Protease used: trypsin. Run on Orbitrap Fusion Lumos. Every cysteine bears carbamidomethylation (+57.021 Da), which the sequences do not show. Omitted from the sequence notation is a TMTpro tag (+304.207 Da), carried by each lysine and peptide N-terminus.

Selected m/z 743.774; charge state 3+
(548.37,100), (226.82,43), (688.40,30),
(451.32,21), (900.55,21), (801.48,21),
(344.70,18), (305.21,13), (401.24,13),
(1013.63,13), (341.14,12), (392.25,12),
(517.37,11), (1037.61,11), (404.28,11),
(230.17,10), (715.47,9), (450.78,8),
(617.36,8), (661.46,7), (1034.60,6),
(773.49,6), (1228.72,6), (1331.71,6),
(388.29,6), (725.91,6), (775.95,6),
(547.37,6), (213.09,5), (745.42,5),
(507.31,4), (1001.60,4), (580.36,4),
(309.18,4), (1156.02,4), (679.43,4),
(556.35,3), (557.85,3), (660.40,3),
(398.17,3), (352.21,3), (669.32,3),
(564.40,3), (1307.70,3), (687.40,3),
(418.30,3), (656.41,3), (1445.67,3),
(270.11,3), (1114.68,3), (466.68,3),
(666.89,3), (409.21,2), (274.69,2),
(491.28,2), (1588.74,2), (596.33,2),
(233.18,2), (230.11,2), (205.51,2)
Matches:
  SPQAIVITGGPDQIPK, 99%
Elemental formula: C88[13C]14H171N21[15N]4O29 | Monoisotopic mass: 2228.3026 Da | Matched intensity: 54% | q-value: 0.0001 | Precursor neutral mass: 2228.300 Da
Fragment ions:
- 213.09: internal-PD
- 270.11: internal-GPD
- 274.69: y(2)^2+
- 305.21: whole tag
- 341.14: internal-PDQ
- 392.25: b(1)
- 398.17: internal-GPDQ
- 451.32: y(1)
- 548.37: y(2)
- 617.36: b(3)
- 660.40: a(4)
- 661.46: y(3)
- 688.40: b(4)
- 773.49: a(5)
- 801.48: b(5)
- 900.55: b(6)
- 1001.60: y(6)
- 1013.63: b(7)
- 1114.68: b(8)
- 1228.72: b(10)